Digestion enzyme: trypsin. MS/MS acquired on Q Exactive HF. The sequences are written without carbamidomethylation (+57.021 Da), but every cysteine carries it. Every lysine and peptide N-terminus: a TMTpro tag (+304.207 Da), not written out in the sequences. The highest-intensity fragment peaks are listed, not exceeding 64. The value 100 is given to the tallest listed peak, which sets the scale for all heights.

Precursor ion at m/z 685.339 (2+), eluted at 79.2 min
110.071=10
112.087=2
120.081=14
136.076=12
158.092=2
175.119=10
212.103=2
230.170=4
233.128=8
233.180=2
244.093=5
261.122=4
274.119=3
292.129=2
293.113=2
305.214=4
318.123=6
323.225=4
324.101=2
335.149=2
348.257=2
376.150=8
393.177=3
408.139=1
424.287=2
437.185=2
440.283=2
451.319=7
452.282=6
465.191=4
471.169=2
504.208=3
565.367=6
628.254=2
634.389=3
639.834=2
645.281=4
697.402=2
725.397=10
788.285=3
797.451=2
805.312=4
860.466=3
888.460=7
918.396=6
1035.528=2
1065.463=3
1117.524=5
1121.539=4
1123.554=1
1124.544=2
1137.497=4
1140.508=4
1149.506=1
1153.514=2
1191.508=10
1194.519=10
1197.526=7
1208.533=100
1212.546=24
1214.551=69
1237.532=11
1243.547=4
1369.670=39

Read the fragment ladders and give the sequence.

With m/z 685.339 and charge 2+, the precursor has a neutral mass of 1368.663 Da.

Reading the y ions from the C-terminus, with water plus a proton (19.018) as the start:
y1 175.119: +156.101 = R
y2 335.149: +160.030 = C(+57.02)
y4 645.281: +310.132 = possibly F + Y
y5 805.312: +160.031 = C(+57.02)
y6 918.396: +113.084 = L/I
The gap from the last y ion to the whole peptide (MH+) is 451.27, which corresponds to F with the terminal +304.21

b-ion ladder, read starting at the N-terminus, from a single proton (1.007):
b1 452.282: +451.275 = F with the terminal +304.21
b2 565.367: +113.085 = L/I
b3 725.397: +160.030 = C(+57.02)
b4 888.460: +163.063 = Y
b5 1035.528: +147.068 = F
Subtracting water and the last b ion from MH+: 316.13 = possibly C(+57.02) + R

The matched peptide reads FLCYFCR and has a calculated mass of 1368.664 Da. The mass differences alone cannot distinguish L from I.

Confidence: 99%
Fragment matches: y1 at 175.119 | y2 at 335.149 | y4 at 645.281 | y5 at 805.312 | y6 at 918.396 | b1 at 452.282 | b2 at 565.367 | b3 at 725.397 | b4 at 888.460 | b5 at 1035.528 | y1-NH3 at 158.092 | y2-NH3 at 318.123 | y3-NH3 at 465.191 | y4-NH3 at 628.254 | y5-NH3 at 788.285 | a1 at 424.287 | a3 at 697.402 | a4 at 860.466 | parent at 1369.670 | LCY internal at 437.185 | CYF internal at 471.169 | R-NH3 immonium at 112.087 | F immonium at 120.081 | Y immonium at 136.076 | tag ion at 305.214